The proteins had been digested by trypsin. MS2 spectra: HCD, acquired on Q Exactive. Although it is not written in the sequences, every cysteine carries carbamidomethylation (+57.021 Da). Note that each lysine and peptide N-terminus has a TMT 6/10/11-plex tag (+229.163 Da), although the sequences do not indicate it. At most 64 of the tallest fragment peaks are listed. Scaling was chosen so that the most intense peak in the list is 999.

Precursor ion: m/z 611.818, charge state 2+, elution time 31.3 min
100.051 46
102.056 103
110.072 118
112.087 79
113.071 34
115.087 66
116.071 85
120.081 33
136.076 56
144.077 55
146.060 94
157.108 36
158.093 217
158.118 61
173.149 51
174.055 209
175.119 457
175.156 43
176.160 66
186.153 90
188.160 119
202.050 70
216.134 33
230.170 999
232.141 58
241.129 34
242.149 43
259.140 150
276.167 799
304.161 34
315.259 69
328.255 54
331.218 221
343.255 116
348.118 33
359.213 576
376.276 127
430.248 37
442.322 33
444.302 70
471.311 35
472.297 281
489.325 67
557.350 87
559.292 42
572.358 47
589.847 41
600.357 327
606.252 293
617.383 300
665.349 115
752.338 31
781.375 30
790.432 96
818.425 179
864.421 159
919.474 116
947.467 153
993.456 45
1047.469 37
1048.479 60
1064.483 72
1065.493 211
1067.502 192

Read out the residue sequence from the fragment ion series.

The precursor has m/z 611.818 and charge 2+, which gives a neutral mass of 1221.621 Da.

y fragments, read from the C-terminus, starting with one water and one proton (19.018):
y1 175.119: +156.101 = R
y2 276.167: +101.048 = T
y 864.421: +588.254 = a gap, not read here
Step from the last y ion to MH+: 358.21 = E with the terminal +229.16

Reading from the N-terminal end, the b series starts at a proton (1.007):
b1 359.213: +358.206 = E with the terminal +229.16
b2 472.297: +113.084 = L/I
b3 600.357: +128.060 = Q
b 818.425: +218.068 = perhaps A + M(+15.99), or M + S (order unknown)
b 947.467: +129.042 = E
From the end of the b ladder to the whole peptide (MH+, less water): 257.15 = perhaps R + T (order unknown)

So far the sequence reads ELQ[gap 218.068]ETR, with masses in place of the unread parts. Leu and Ile weigh the same, so both are written L.

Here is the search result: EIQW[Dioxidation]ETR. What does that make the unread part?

218.068 = W[Dioxidation] (calculated 218.069)
Whole peptide: calculated 1221.619 Da, measured 1221.621.

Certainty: probable, 90%
Annotated peaks: 102.056 -> immonium E, 112.087 -> immonium R-NH3, 157.108 -> y1-H2O, 158.093 -> y1-NH3, 175.119 -> y1, 230.170 -> intact tag, 242.149 -> internal IQ, 259.140 -> y2-NH3, 276.167 -> y2, 331.218 -> a1, 348.118 -> internal W[Dioxidation]E, 359.213 -> b1, 444.302 -> a2, 472.297 -> b2, 572.358 -> a3, 600.357 -> b3, 606.252 -> y4-NH3, 790.432 -> a4, 818.425 -> b4, 864.421 -> y6, 919.474 -> a5, 947.467 -> b5